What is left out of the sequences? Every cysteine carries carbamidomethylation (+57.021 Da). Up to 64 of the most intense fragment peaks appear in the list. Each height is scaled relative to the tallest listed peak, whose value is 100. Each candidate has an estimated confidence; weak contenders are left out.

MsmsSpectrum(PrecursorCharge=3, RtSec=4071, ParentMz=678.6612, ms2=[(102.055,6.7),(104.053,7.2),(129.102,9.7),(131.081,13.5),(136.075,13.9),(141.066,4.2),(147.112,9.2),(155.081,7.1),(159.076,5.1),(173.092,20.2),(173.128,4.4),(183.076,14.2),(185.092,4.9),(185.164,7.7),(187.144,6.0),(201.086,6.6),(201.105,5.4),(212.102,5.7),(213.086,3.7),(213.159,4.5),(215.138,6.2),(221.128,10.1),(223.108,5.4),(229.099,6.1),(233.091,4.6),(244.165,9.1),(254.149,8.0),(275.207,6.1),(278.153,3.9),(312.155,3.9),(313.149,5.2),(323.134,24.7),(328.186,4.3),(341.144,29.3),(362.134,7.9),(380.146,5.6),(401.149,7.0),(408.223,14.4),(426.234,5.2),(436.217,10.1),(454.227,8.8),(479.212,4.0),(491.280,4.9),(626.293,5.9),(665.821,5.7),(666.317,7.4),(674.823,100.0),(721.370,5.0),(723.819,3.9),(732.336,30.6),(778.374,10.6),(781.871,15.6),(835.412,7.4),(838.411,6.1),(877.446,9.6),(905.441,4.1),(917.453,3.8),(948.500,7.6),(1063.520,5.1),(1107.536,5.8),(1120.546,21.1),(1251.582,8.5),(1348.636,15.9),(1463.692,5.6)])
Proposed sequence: EAGTIVDPMGDLNTESEKK (near certain)
Mods: none; Molecular formula: C84H140N22O34S; Calculated monoisotopic mass: 2032.9623 Da; Precursor error: -0.3 ppm; Share of listed intensity explained: 71%; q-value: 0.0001; Measured neutral mass: 2032.962 Da; Residues the ladder does not order: E1-A2, G3-T4, T14-E15, S16-E17
What each peak is:
m/z 674.823: y12^2
m/z 732.336: y13^2
m/z 341.144: b4-H2O
m/z 1120.546: y10
m/z 173.092: a2
m/z 1348.636: y12
m/z 781.871: y14^2
m/z 183.076: b2-H2O
m/z 131.081: internal-GT-CO
m/z 129.102: y1-H2O
m/z 147.112: y1
m/z 454.227: b5-H2O
m/z 1251.582: y11
m/z 185.164: internal-IV-CO
m/z 948.500: y8
m/z 835.412: y7
m/z 666.317: y12-H2O^2 isotope
m/z 104.053: imm M
m/z 401.149: internal-DPMG
m/z 102.055: a1
m/z 201.086: b2
m/z 215.138: internal-TI
m/z 229.099: internal-PM
m/z 275.207: y2
m/z 838.411: y15^2
m/z 187.144: internal-TI-CO
m/z 626.293: y11^2
m/z 665.821: y12-H2O^2
m/z 201.105: internal-PM-CO
m/z 159.076: internal-GT
m/z 1063.520: y9
m/z 721.370: y6
m/z 185.092: internal-DP-CO
m/z 491.280: y4
m/z 213.159: internal-IV
m/z 328.186: internal-IVD
m/z 141.066: internal-GT-H2O
m/z 312.155: internal-VDP
m/z 723.819: y13-NH3^2
m/z 917.453: y17^2
m/z 213.086: internal-DP

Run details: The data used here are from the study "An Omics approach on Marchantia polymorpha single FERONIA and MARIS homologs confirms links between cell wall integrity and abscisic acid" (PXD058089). Sample from Marchantia polymorpha. The study compares Marchantia polymorpha knock-down mutants of the FERONIA homolog (Mpfer-1) and the MARIS homolog (Mpmri-1) with wild-type Tak-1 and Tak-2 by transcriptomics and proteomics. It asks how these cell wall integrity components regulate defense and abscisic acid responses. The sample: run type: fraction series; material: thallus with rhizoids; pooled conditions: Tak-1, Tak-2, Mpfer-1, Mpmri-1; extract: strong cation exchange fractionation; fraction: SCX fraction 5. The digest was prepared with trypsin. Measured on Q Exactive Plus (HCD).